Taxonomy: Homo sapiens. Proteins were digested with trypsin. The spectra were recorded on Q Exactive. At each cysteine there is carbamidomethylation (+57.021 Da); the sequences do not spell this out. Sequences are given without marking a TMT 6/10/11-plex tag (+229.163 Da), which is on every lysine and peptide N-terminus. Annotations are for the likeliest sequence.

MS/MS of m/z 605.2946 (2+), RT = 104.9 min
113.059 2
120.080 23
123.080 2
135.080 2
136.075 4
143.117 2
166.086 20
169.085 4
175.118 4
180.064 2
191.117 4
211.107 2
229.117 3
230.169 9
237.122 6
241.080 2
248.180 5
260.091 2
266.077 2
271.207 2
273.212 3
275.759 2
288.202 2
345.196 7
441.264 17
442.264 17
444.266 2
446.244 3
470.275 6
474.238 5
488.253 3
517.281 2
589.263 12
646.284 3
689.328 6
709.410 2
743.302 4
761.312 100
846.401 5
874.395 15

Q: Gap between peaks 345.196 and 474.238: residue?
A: The match is glutamate (E): gap 129.042, residue mass 129.043.

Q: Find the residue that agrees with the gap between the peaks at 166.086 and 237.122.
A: Measured gap 71.036 versus residue mass 71.037: a match to alanine (A).

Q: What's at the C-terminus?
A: Phenylalanine, symbol F.

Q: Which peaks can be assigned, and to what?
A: 120.080: F immonium | 166.086: y1 | 229.117: internal DL | 230.169: whole tag | 237.122: y2 | 345.196: b1 | 446.244: a2 | 474.238: b2 | 589.263: b3 | 646.284: b4 | 743.302: b5-H2O | 761.312: b5 | 846.401: a6 | 874.395: b6

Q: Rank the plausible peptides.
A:
- DEDGDLVAF (99%)

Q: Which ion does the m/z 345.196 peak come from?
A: m/z 345.196 is due to b1, that is, the first residue (D), charge 1+.

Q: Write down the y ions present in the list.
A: y1 and y2.

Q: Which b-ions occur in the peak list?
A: b1, b2, b3, b4, b5 and b6.